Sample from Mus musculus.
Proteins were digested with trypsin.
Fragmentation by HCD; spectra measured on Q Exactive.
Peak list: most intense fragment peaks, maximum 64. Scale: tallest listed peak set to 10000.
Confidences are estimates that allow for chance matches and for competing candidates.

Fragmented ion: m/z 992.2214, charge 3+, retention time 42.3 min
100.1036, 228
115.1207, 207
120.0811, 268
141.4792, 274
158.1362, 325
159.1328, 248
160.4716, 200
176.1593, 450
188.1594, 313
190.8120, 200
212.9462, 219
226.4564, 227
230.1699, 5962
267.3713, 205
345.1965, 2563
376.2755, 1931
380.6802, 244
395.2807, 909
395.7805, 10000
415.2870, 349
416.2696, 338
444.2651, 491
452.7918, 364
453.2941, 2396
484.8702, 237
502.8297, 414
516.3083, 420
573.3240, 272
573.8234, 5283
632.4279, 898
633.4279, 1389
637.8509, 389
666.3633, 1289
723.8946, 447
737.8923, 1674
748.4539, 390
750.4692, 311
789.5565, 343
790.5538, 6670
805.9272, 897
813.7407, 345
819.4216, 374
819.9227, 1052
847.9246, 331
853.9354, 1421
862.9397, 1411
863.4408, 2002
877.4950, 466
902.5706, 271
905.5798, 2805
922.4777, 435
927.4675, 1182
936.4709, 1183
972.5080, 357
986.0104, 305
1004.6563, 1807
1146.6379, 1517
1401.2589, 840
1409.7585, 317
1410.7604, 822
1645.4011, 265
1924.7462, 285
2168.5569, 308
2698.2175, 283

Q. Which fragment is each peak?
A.
376.2755 → y1 +K(tmt)
790.5538 → y3 +GK(tmt)
395.7805 → y3²⁺
905.5798 → y4 +D
453.2941 → y4²⁺
1004.6563 → y5 +V
502.8297 → y5²⁺
877.4950 → y17³⁺
345.1965 → b1 +(tmt)-D
444.2651 → b2 +V
902.5706 → b4 +TK(tmt)
516.3083 → b5²⁺ +E
1146.6379 → b6 +D
573.8234 → b6²⁺
637.8509 → b7²⁺ +Q
666.3633 → b8²⁺ +G
737.8923 → b9²⁺ +E(me)
819.4216 → b10²⁺ +Y
862.9397 → b11²⁺ +S
936.4709 → b12²⁺ +F
986.0104 → b13²⁺ +V
853.9354 → b11-H2O²⁺
927.4675 → b12-H2O²⁺
416.2696 → a2
415.2870 → internal GK(tmt)
120.0811 → imm F
230.1699 → intact tag
863.4408 → b11²⁺ 13C

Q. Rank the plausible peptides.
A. (tmt)-DVTK(tmt)EDQGE(me)YSFVVDGK(tmt)K(tmt)
Reliability: strong, 90%
Not ruled out: none close